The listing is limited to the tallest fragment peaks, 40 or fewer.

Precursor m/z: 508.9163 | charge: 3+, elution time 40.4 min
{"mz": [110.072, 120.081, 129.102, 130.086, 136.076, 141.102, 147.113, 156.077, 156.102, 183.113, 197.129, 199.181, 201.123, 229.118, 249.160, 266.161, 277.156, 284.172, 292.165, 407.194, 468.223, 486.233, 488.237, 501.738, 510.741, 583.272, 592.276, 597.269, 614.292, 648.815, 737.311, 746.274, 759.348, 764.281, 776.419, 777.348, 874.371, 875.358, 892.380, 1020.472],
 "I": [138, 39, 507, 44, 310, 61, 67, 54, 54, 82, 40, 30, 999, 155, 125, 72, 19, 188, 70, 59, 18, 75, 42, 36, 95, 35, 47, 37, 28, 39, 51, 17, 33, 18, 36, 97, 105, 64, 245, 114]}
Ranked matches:
#1 DLLYKDYQSDHK, secure
Modifications: none | Calculated mass: 1523.7256 Da | Precursor error: +0.9 ppm | Intensity explained: 88% | Cleavages seen: 9 of 11 | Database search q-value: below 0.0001
Labelled peaks:
- a2+, 201.123
- y1-H2O+, 129.102
- imm Y, 136.076
- y7+, 892.380
- y2+, 284.172
- b2+, 229.118
- imm H, 110.072
- int(LY-CO), 249.160
- y8+, 1020.472
- y7-H2O+, 874.371
- y6+, 777.348
- y8++, 510.741
- y4+, 486.233
- y2-H2O+, 266.161
- int(YK), 292.165
- y1+, 147.113
- y7-NH3+, 875.358
- int(YKD), 407.194
- y9++, 592.276
- y1-NH3+, 130.086
- y10++, 648.815
- y5-NH3+, 597.269
- y8-H2O++, 501.738
- y9-H2O++, 583.272
- y6-H2O+, 759.348
- y5+, 614.292
- int(LY), 277.156
- y4-H2O+, 468.223

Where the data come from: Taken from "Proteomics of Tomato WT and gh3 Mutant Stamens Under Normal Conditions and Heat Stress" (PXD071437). The sample comes from Solanum lycopersicum. Experimental condition: strain: Micro-Tom; material: stamens from 10 mm floral buds. The peptides come from proteins digested with trypsin. Measurements were performed with Q Exactive as the instrument.